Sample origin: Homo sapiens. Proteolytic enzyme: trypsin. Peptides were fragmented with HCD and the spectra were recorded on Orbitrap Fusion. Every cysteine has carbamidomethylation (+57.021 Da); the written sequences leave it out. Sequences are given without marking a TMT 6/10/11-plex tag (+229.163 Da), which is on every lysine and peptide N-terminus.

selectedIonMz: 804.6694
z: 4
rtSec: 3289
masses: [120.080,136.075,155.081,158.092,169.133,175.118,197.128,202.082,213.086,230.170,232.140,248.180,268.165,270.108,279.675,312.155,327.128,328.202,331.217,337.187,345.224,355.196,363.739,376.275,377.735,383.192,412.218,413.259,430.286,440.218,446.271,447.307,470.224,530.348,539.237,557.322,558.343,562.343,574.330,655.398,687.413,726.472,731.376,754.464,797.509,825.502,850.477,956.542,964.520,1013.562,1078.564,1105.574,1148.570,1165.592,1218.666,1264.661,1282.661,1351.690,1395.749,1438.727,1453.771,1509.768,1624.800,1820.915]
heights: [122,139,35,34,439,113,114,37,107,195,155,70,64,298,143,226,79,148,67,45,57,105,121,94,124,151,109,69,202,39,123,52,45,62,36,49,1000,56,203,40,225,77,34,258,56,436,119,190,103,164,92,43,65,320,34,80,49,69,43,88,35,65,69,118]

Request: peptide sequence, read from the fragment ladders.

For precursor m/z 804.6694 and charge 4+: neutral mass 3214.648 Da.

y series, reading in from the C-terminus, initial value water plus a proton (19.018):
y1 175.118: +156.100 = R
y2 232.140: +57.022 = G
y3 345.224: +113.084 = L/I
y4 446.271: +101.047 = T
y5 574.330: +128.059 = Q
y6 687.413: +113.083 = L/I
y7 850.477: +163.064 = Y
y8 964.520: +114.043 = N
y9 1078.564: +114.044 = N
y10 1165.592: +87.028 = S
y11 1264.661: +99.069 = V
y12 1351.690: +87.029 = S
y13 1438.727: +87.037 = S
y14 1509.768: +71.041 = A
y15 1624.800: +115.032 = D
y17 1820.915: +196.115 = a gap, perhaps P + V
From the last y ion to the whole peptide (MH+): 1394.74 = unidentified residues

We read the b series from the N-terminus, starting from a proton (1.007):
b1 331.217: +330.210 = T with the terminal +229.16
b2 430.286: +99.069 = V
b3 558.343: +128.057 = Q
b4 655.398: +97.055 = P
b5 754.464: +99.066 = V
b6 825.502: +71.038 = A
b7 956.542: +131.040 = M
b8 1013.562: +57.020 = G
b 1282.661: +269.099 = unidentified residues
b 1395.749: +113.088 = L/I

Result: TVQPVAMG<gap 269.099>L<gap 196.115>DASSVSNNYLQTLGR, incomplete where a mass is shown. L = Leu or Ile.

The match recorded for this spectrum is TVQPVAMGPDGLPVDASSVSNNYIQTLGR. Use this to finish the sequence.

Gap 269.099 -> PDG (269.101)
Gap 196.115 -> PV (196.121)
Peptide mass: 3214.650 Da (calculated).

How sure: 99%
Peaks accounted for:
m/z 175.118: y1+
m/z 232.140: y2+
m/z 345.224: y3+
m/z 446.271: y4+
m/z 574.330: y5+
m/z 687.413: y6+
m/z 850.477: y7+
m/z 964.520: y8+
m/z 1078.564: y9+
m/z 1165.592: y10+
m/z 1264.661: y11+
m/z 1351.690: y12+
m/z 1438.727: y13+
m/z 1509.768: y14+
m/z 1624.800: y15+
m/z 1820.915: y17+
m/z 331.217: b1+
m/z 430.286: b2+
m/z 558.343: b3+
m/z 655.398: b4+
m/z 754.464: b5+
m/z 825.502: b6+
m/z 956.542: b7+
m/z 1013.562: b8+
m/z 1282.661: b11+
m/z 1395.749: b12+
m/z 158.092: y1-NH3+
m/z 1148.570: y10-NH3+
m/z 530.348: a3+
m/z 726.472: a5+
m/z 797.509: a6+
m/z 155.081: int GP
m/z 169.133: int PV-CO
m/z 197.128: int PV
m/z 202.082: int SN
m/z 213.086: int PD
m/z 268.165: int PVA
m/z 270.108: int GPD
m/z 312.155: int PVD
m/z 327.128: int GPDG
m/z 383.192: int PDGL
m/z 470.224: int PVDAS
m/z 136.075: immonium Y
m/z 230.170: whole tag